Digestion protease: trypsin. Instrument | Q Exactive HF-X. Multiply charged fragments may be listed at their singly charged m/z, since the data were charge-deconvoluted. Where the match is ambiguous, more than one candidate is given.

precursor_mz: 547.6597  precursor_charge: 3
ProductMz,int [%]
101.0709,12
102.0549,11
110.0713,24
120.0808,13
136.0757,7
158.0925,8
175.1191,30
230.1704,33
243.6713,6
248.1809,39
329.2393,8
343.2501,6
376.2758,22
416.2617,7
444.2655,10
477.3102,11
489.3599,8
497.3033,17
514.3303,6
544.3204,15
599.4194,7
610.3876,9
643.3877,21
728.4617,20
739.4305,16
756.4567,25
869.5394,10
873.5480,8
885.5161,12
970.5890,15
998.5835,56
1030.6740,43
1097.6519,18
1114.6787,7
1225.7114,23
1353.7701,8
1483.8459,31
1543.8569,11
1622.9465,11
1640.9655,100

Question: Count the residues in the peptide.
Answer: Residues: 11.

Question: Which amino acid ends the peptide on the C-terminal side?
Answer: Arginine [R].

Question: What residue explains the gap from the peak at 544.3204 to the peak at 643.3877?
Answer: Here the gap is 99.0673, a match for valine (V) with its residue mass of 99.0684.

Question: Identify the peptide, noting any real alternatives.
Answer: [+229.1629]-RQLELEVQQLR [firm]

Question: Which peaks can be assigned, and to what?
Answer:
1640.9655 parent
998.5835 b6
230.1704 intact tag
175.1191 y1
756.4567 b4
1225.7114 b8
643.3877 y5
728.4617 a4
1097.6519 b7
497.3033 b2-NH3
739.4305 b4-NH3
544.3204 y4
970.5890 a6
885.5161 y7
101.0709 Q immonium
102.0549 E immonium
869.5394 b5
610.3876 b3-NH3
158.0925 y1-NH3
1353.7701 b9
599.4194 a3
416.2617 y3
514.3303 b2

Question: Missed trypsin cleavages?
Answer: n = 1; after R1.